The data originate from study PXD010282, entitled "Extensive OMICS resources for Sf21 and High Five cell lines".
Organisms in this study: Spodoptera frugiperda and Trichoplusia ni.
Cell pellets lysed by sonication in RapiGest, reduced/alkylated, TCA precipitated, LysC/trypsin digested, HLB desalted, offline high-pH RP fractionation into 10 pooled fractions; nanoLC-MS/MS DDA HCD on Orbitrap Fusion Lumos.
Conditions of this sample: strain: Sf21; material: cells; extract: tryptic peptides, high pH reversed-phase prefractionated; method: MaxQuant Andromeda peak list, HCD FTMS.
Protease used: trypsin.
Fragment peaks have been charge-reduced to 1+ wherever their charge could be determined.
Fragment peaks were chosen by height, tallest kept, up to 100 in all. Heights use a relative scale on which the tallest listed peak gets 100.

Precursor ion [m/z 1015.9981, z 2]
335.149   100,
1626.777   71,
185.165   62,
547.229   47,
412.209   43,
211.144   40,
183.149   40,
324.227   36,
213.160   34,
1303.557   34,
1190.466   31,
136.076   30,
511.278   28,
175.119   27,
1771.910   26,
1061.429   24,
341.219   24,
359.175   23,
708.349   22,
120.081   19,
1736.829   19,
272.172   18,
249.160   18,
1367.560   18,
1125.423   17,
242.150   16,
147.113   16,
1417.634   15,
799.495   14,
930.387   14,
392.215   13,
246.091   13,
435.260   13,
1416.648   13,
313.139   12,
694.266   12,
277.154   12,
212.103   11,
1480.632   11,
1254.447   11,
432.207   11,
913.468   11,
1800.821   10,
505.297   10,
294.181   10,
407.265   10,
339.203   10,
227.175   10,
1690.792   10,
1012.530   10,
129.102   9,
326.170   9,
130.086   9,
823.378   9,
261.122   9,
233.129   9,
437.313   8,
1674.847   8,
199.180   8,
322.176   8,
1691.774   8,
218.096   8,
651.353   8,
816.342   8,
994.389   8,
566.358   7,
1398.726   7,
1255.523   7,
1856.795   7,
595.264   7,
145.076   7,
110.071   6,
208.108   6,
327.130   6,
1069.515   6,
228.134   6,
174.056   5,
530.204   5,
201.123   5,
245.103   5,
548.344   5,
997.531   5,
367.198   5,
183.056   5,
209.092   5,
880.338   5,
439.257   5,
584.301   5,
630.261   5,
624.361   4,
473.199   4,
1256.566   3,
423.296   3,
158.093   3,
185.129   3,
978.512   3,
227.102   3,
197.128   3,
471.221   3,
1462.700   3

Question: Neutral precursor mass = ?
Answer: 2029.982 Da; that is (m/z − 1.00728) times 2.

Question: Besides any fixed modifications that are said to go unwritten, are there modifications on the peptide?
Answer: Yes, as follows: oxidation on M12 and carbamidomethylation on C15.

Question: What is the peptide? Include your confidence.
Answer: VIQPILLEMNWM(ox)PDC(cam)R
Match confidence: 99%

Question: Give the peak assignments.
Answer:
| m/z | ion |
|---|---|
| 175.119 | y1 |
| 335.149 | y2 |
| 547.229 | y4 |
| 694.266 | y5 |
| 880.338 | y6 |
| 994.389 | y7 |
| 1125.423 | y8 |
| 1367.560 | y10 |
| 1480.632 | y11 |
| 1690.792 | y13 |
| 213.160 | b2 |
| 341.219 | b3 |
| 158.093 | y1-NH3 |
| 530.204 | y4-NH3 |
| 816.342 | y6-CH4SO |
| 930.387 | y7-CH4SO |
| 1061.429 | y8-CH4SO |
| 1190.466 | y9-CH4SO |
| 1303.557 | y10-CH4SO |
| 1416.648 | y11-CH4SO |
| 1626.777 | y13-CH4SO |
| 1800.821 | y14-H2O |
| 185.165 | a2 |
| 324.227 | int PIL |
| 339.203 | int IQP |
| 437.313 | int PILL |
| 566.358 | int PILLE |

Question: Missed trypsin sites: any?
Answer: It has none.